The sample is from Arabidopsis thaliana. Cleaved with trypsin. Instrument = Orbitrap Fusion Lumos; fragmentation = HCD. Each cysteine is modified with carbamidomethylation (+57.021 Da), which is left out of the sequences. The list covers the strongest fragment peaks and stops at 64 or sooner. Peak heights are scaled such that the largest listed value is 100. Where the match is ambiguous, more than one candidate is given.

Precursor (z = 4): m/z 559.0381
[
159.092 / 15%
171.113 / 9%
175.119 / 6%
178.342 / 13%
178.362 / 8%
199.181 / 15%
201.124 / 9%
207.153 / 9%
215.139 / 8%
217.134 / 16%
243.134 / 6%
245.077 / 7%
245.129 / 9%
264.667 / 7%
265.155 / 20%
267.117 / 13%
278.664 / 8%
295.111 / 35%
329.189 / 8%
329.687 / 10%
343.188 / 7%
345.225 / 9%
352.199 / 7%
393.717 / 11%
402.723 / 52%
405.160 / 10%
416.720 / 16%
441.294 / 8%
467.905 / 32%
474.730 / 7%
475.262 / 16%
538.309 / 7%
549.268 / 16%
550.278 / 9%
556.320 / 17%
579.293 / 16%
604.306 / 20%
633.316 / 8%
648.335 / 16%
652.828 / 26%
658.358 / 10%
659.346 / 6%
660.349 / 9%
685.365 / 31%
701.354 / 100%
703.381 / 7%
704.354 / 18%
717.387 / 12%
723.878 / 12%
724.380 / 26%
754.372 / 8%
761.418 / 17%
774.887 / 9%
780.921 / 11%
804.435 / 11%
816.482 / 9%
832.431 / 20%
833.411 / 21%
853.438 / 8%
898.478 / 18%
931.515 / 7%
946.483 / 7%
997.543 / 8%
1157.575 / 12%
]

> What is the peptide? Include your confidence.
#1 RKGVDEFPFCVHLVSWEK: firm

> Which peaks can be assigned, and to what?
159.092 (Imm-W), 217.134 (internal FP-28), 245.077 (internal DE), 245.129 (internal FP), 278.664 (b5^2), 343.188 (b6^2), 405.160 (internal PFC), 416.720 (b7^2), 441.294 (b4), 467.905 (y11^3), 538.309 (b5-18), 549.268 (y4), 556.320 (b5), 579.293 (y9^2), 648.335 (y5), 652.828 (y10^2), 685.365 (b6), 701.354 (y11^2), 754.372 (internal PFCVHL), 761.418 (y6), 774.887 (y12^2), 804.435 (a7), 832.431 (b7), 898.478 (y7), 997.543 (y8), 1157.575 (y9)

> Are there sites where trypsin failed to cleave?
2 (after R1 and K2).

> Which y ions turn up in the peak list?
y4, y5, y6, y7, y8, y9, y10, y11 and y12.

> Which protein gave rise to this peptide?
Large ribosomal subunit protein uL16x (RPL10C, Q93W22), residues 40 to 57; it is shared, with other genes numbering 4.

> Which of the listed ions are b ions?
b4, b5, b6 and b7.